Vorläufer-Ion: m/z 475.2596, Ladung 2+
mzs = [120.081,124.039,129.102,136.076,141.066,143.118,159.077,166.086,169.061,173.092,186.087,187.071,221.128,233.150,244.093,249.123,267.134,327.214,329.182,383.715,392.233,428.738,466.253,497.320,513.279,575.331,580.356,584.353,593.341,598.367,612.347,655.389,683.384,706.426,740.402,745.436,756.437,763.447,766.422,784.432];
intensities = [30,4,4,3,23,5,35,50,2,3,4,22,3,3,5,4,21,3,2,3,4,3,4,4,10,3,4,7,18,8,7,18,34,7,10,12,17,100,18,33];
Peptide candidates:
- GEGIRVATF (99%)
PTMs: none | Chemical formula: C42H68N12O13 | Theoretical neutral mass: 948.5029 Da | Intensity explained: 85% | Cleavages seen: 7 of 8 | Protein: Glycine N-acyltransferase-like protein 1 (GLYATL1, Q969I3) | Protein positions: 111-119 | Residues whose order the peaks leave open: G1-E2
Matched peaks: 120.081 (imm. F) | 159.077 (a2) | 166.086 (y1) | 169.061 (b2-H2O) | 173.092 (internal AT) | 187.071 (b2) | 244.093 (b3) | 249.123 (y2-H2O) | 267.134 (y2) | 327.214 (internal GIR) | 383.715 (b8-H2O^2) | 466.253 (precursor-H2O^2) | 513.279 (b5) | 575.331 (y5-H2O) | 584.353 (a6) | 593.341 (y5) | 612.347 (b6) | 655.389 (a7) | 683.384 (b7) | 706.426 (y6) | 745.436 (y7-H2O) | 756.437 (a8) | 763.447 (y7) | 766.422 (b8-H2O) | 784.432 (b8)

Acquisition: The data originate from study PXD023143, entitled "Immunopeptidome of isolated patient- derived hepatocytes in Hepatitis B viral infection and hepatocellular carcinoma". Organism: Homo sapiens. Conditions of this sample: extract: HLA-I bound peptides (immunoprecipitation). Digestion protocol: none (no protease). MS2 spectra: HCD, acquired on Orbitrap Fusion Lumos.